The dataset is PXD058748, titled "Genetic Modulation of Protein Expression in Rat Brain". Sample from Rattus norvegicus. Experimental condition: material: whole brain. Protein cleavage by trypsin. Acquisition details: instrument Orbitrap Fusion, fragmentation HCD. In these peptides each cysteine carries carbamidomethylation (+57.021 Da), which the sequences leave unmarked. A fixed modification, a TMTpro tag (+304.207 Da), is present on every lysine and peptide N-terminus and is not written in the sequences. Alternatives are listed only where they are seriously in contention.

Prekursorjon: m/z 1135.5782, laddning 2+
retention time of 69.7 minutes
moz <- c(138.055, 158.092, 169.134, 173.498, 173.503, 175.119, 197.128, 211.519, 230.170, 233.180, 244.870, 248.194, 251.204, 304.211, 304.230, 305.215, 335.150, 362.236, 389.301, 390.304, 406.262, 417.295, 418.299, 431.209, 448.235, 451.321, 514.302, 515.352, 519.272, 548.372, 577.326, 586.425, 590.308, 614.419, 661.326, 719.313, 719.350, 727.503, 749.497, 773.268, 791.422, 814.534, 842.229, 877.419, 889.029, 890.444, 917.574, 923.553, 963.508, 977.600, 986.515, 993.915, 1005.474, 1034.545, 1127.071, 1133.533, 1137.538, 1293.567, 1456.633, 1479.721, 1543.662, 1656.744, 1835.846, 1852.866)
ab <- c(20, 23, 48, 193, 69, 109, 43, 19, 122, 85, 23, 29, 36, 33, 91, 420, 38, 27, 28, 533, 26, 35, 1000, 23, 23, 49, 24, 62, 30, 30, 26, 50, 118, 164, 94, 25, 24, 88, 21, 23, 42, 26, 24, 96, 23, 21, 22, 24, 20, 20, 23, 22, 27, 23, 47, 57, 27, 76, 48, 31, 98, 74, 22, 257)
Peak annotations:
| m/z | ion |
|---|---|
| 175.119 | y1 |
| 335.150 | y2 |
| 448.235 | y3 |
| 519.272 | y4 |
| 590.308 | y5 |
| 719.350 | y6 |
| 877.419 | y8 |
| 1005.474 | y9 |
| 1133.533 | y10 |
| 1293.567 | y11 |
| 1456.633 | y12 |
| 1543.662 | y13 |
| 1656.744 | y14 |
| 1852.866 | y16 |
| 418.299 | b1 |
| 515.352 | b2 |
| 614.419 | b3 |
| 727.503 | b4 |
| 814.534 | b5 |
| 977.600 | b6 |
| 158.092 | y1-NH3 |
| 431.209 | y3-NH3 |
| 1835.846 | y16-NH3 |
| 390.304 | a1 |
| 586.425 | a3 |
| 1127.071 | parent-NH3^2+ |
| 169.134 | int(PV-CO) |
| 197.128 | int(PV) |
| 305.215 | whole tag |
Match: LPVLSYCQQGTEAAICR
Confidence in the match: 99%
Elemental formula: C91[13C]7H161N25[15N]2O30S2
Intensity explained: 72%
Bond coverage: 15 of 16
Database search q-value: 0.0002